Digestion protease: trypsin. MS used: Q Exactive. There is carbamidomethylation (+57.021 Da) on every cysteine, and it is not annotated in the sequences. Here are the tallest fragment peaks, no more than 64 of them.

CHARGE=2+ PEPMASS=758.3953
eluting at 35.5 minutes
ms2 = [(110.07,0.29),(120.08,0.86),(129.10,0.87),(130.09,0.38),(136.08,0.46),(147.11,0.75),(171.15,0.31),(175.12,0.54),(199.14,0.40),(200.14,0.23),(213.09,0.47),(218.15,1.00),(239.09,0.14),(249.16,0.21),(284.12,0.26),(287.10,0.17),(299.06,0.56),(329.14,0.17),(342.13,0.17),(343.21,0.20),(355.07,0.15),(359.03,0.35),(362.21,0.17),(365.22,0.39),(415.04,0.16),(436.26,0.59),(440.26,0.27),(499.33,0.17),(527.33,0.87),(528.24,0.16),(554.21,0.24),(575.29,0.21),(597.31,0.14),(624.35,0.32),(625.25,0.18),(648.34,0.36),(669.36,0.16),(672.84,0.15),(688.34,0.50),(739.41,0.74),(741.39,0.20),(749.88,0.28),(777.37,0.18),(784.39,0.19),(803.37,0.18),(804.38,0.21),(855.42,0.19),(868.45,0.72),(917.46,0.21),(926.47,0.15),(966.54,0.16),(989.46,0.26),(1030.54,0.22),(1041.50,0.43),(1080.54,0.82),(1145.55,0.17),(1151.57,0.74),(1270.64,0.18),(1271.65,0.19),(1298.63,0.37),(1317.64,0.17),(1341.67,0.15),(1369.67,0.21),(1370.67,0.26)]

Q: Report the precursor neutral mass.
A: 1514.776 Da; that is (m/z − 1.00728) times 2.

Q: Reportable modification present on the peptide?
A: No.

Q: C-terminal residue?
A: That is lysine (K).

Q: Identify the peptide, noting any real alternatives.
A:
- RLTGVPDEPDAFAK, probability 99%

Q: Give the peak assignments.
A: 147.11 y1+ | 218.15 y2+ | 365.22 y3+ | 436.26 y4+ | 648.34 y6+ | 777.37 y7+ | 989.46 y9+ | 1145.55 y11+ | 527.33 b5+ | 739.41 b7+ | 868.45 b8+ | 1080.54 b10+ | 1151.57 b11+ | 1298.63 b12+ | 1369.67 b13+ | 129.10 y1-H2O+ | 130.09 y1-NH3+ | 200.14 y2-H2O+ | 1341.67 y13-H2O+ | 499.33 a5+ | 1270.64 a12+ | 749.88 precursor-NH3++ | 213.09 int. PD | 284.12 int. PDA | 342.13 int. PDE | 554.21 int. PDEPD | 625.25 int. PDEPDA | 120.08 Imm-F | 1271.65 a12+ isotope | 1370.67 b13+ isotope

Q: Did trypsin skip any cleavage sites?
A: The enzyme failed to cut after R1, giving a count of 1.

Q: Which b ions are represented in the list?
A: b5, b7, b8, b10, b11, b12 and b13.

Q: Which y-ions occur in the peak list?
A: y1, y2, y3, y4, y6, y7, y9 and y11.